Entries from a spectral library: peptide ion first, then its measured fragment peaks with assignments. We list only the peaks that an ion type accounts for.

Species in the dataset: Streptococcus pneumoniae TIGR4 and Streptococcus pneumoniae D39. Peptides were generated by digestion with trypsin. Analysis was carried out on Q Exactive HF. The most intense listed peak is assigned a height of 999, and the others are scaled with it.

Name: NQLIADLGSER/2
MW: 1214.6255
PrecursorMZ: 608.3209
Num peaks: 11
86.0968 270 L/I immonium
87.0555 164 a1
175.1187 309 y1
226.0832 523 b2-NH3
243.1084 999 b2
356.1942 489 b3
561.3032 831 y5
676.3294 215 y6
747.3553 754 y7
860.4553 619 y8
973.5227 405 y9
Est. probability: 99%

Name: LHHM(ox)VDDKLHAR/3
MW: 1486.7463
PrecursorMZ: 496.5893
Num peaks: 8
110.0717 999 H immonium
175.1185 966 y1
246.1551 306 y2
251.1520 769 b2
370.2049 316 b3-H2O
383.2157 695 y3
624.3984 185 y5
953.4977 211 y8
Est. probability: 99%

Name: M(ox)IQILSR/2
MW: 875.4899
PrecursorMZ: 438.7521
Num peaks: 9
86.0967 999 L/I immonium
101.0708 105 Q immonium
175.1191 449 y1
233.1334 700 a2
245.1225 137 y2-NH3
262.1521 158 y2
325.1848 120 b3-CH4SO
375.2350 284 y3
616.3741 289 y5
Est. probability: 95%